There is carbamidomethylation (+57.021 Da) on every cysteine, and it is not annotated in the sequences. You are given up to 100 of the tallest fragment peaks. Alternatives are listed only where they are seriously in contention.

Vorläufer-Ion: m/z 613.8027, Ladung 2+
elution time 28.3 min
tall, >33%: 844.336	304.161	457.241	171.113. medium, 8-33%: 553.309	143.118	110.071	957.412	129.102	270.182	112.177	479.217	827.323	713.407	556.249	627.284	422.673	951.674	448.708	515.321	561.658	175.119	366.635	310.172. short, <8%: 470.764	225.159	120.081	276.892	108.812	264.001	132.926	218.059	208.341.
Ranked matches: {"IGVIGCAHDER": "high, 99%"}
Mods: only the fixed ones; Molecular formula: C50H83N17O17S; Theoretical neutral mass: 1225.5874 Da; Error: +2.8 ppm; Protein match: Acetamidase/formamidase (TPE_1008, S6A8A8); Position in protein: 127-137; Cleavage: one end was not made by the enzyme; Residues whose order the peaks leave open: I1-G2, G5-C6, H8-D9
Matched peaks:
m/z 110.071: imm H
m/z 143.118: a2
m/z 171.113: b2
m/z 175.119: y1
m/z 218.059: internal-GC
m/z 270.182: b3
m/z 304.161: y2
m/z 422.673: y7++
m/z 479.217: y8++
m/z 556.249: y4
m/z 627.284: y5
m/z 844.336: y7
m/z 957.412: y8

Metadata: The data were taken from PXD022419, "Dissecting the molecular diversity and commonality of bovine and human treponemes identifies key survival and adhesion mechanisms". For digestion, trypsin was used. Instrument for these spectra: Q Exactive.